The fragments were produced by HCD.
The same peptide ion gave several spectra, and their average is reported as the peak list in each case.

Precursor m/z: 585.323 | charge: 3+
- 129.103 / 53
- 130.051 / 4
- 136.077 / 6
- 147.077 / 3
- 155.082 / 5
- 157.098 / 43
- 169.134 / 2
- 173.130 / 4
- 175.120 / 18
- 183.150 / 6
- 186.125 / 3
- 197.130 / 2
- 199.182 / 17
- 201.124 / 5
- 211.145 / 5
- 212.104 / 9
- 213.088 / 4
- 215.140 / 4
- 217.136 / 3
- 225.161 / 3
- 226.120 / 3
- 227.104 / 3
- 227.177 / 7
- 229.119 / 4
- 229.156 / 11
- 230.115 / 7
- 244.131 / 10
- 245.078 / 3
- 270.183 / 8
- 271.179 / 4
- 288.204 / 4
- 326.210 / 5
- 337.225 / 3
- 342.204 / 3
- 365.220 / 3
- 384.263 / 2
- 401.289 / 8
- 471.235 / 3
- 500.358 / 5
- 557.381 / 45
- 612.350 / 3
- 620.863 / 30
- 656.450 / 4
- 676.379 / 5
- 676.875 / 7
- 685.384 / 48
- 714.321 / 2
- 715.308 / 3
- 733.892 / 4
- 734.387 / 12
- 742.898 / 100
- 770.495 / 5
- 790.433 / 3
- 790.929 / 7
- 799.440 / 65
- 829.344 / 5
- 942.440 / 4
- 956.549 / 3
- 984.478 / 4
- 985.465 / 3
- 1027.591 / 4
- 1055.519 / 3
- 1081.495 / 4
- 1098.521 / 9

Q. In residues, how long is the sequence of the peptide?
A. It contains 16 residues.

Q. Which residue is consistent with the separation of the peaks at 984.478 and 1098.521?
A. Taking the difference yields 114.043, in agreement with asparagine (N), residue mass 114.043.

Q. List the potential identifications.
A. [Carbamyl]-LLDEGRAGENVGVLLR [near certain, 99%]

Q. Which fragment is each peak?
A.
* 742.898 = y14^2+
* 799.440 = y15^2+
* 129.103 = a1
* 685.384 = y13^2+
* 557.381 = y5
* 157.098 = b1
* 620.863 = y12^2+
* 175.120 = y1
* 199.182 = int. LL-28
* 734.387 = y14-17^2+
* 1098.521 = b10
* 270.183 = b2
* 401.289 = y3
* 790.929 = y15-17^2+
* 227.177 = int. LL
* 676.875 = y13-17^2+
* 770.495 = y7
* 676.379 = y13-18^2+
* 201.124 = int. LD-28
* 500.358 = y4
* 656.450 = y6
* 1081.495 = b10-17
* 1027.591 = y10
* 984.478 = b9
* 733.892 = b14^2+
* 271.179 = y2-17
* 229.119 = int. LD
* 288.204 = y2
* 956.549 = y9
* 790.433 = b15^2+
* 245.078 = int. DE
* 612.350 = y12-17^2+
* 384.263 = y3-17

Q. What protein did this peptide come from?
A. Elongation factor Tu 2 (tufB, P0CE48), residues 265 to 280; the same sequence is also encoded elsewhere (other genes: 1).

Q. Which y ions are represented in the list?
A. y1, y2, y3, y4, y5, y6, y7, y9, y10, y12, y13, y14 and y15.